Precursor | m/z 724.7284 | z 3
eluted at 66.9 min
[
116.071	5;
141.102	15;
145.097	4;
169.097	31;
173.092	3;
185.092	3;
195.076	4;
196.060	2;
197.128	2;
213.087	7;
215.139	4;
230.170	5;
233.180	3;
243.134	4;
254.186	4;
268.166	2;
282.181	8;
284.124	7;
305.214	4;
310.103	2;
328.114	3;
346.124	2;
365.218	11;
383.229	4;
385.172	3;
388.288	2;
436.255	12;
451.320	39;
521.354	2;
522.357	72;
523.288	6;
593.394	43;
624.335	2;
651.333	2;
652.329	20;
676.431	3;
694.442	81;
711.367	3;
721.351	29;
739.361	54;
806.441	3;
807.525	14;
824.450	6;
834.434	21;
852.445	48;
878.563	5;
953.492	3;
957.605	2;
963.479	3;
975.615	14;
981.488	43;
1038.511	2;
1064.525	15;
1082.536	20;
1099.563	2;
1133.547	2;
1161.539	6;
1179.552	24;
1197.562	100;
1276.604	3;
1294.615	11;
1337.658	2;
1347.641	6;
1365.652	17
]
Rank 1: [TMTpro]-MSESLETDPAITAAK[TMTpro], probability 99%
PTMs: a TMTpro tag on the N-terminus and a TMTpro tag on K15
Calculated monoisotopic mass: 2171.1641 Da
Precursor mass error: -0.3 ppm
Matched intensity: 93%
Bond coverage: 14 of 14
Precursor neutral mass: 2171.163 Da
Order taken from the database: none
Identified fragments:
141.102  internal-PA-CO
145.097  internal-TA-CO
169.097  internal-PA
173.092  internal-TA
185.092  internal-DP-CO
197.128  internal-IT-H2O
213.087  internal-DP
215.139  internal-IT
243.134  internal-LE
282.181  internal-PAI
284.124  internal-DPA
305.214  cleaved tag
328.114  internal-ETD-H2O
346.124  internal-ETD
383.229  internal-PAIT
385.172  internal-TDPA
436.255  b1
451.320  y1
522.357  y2
523.288  b2
593.394  y3
624.335  a3
652.329  b3
676.431  y4-H2O
694.442  y4
711.367  a4
721.351  b4-H2O
739.361  b4
807.525  y5
824.450  a5
834.434  b5-H2O
852.445  b5
878.563  y6
953.492  a6
957.605  y7-H2O
963.479  b6-H2O
975.615  y7
981.488  b6
1064.525  b7-H2O
1082.536  b7
1179.552  b8-H2O
1197.562  b8
1276.604  b9-H2O
1294.615  b9
1337.658  a10
1347.641  b10-H2O
1365.652  b10

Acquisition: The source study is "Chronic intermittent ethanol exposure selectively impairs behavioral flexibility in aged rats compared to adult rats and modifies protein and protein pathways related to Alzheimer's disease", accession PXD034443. This sample is of Rattus norvegicus origin. Experimental condition: material: hippocampus; time: young adult (8 weeks old at start); tmt mix: ethanol gavage and water gavage rats; fraction: 19. Protease used: trypsin. Spectra were acquired on Q Exactive HF.